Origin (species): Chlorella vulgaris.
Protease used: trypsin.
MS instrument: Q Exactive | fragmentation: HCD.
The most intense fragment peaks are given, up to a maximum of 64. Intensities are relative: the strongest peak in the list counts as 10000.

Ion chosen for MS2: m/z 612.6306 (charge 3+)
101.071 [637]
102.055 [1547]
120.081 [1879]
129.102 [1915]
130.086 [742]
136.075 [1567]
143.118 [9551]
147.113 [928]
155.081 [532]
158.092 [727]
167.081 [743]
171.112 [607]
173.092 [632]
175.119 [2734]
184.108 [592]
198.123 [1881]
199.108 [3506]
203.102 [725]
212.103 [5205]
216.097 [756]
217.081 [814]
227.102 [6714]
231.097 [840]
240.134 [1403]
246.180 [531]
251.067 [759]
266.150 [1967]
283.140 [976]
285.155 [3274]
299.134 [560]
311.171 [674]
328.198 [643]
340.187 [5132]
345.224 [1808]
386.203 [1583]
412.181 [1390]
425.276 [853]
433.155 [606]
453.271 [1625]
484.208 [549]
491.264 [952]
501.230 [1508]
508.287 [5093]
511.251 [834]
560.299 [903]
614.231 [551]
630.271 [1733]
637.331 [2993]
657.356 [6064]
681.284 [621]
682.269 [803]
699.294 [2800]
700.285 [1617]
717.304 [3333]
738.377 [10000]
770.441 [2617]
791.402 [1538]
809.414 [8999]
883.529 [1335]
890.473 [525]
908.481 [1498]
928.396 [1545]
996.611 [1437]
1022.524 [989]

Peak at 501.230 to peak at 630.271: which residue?
The residue mass of glutamate (E) is 129.043, which matches the gap of 129.041.

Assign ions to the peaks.
738.377: y6
143.118: a1
809.414: y7
212.103: internal PN
508.287: y4
717.304: b6
285.155: b2
637.331: y5
699.294: b6-H2O
175.119: y1
345.224: y3
630.271: b5
386.203: b3
136.075: immonium Y
102.055: immonium E
928.396: b8
791.402: y7-H2O
501.230: b4
908.481: y8
1022.524: y9
491.264: y4-NH3
231.097: internal TE
217.081: internal TD
216.097: internal NT
158.092: y1-NH3
203.102: internal TE-CO
311.171: internal PNV
328.198: y3-NH3
173.092: internal AT
171.112: b1
433.155: internal TDES
184.108: internal PN-CO
299.134: internal SPN
484.208: b4-NH3
155.081: internal AT-H2O
890.473: y8-H2O

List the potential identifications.
[+57.0215]-LNTDESPNVATEYGIR (90%)